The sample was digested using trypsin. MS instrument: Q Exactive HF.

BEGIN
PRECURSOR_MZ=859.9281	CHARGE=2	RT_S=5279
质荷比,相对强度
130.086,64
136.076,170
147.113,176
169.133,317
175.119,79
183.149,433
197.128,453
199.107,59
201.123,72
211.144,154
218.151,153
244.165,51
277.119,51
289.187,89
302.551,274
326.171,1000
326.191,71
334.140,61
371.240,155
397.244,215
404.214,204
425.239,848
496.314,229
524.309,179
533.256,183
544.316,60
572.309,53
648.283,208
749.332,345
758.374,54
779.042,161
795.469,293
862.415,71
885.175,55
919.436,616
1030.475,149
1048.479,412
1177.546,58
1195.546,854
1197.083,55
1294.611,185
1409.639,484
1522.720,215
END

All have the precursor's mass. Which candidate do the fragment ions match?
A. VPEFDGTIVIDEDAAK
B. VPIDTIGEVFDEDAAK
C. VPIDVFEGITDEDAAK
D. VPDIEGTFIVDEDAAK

C, i.e. VPIDVFEGITDEDAAK. Matches among the b and y ions: 9 for A, 11 for B, 17 for C and 10 for D.

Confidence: almost certain, 99%
Annotated peaks: y1 (147.11) | y2 (218.15) | y3 (289.19) | y4 (404.21) | y5 (533.26) | y6 (648.28) | y7 (749.33) | y8 (862.42) | y9 (919.44) | y10 (1048.48) | y11 (1195.55) | y12 (1294.61) | y13 (1409.64) | y14 (1522.72) | b2 (197.13) | b4 (425.24) | b5 (524.31) | y1-17 (130.09) | y2-17 (201.12) | y10-18 (1030.48) | y11-18 (1177.55) | a2 (169.13) | a4 (397.24) | a5 (496.31) | int(PI-28) (183.15) | int(PI) (211.14) | int(FE) (277.12) | int(PID) (326.17) | int(FEG) (334.14) | int(PIDVF) (572.31)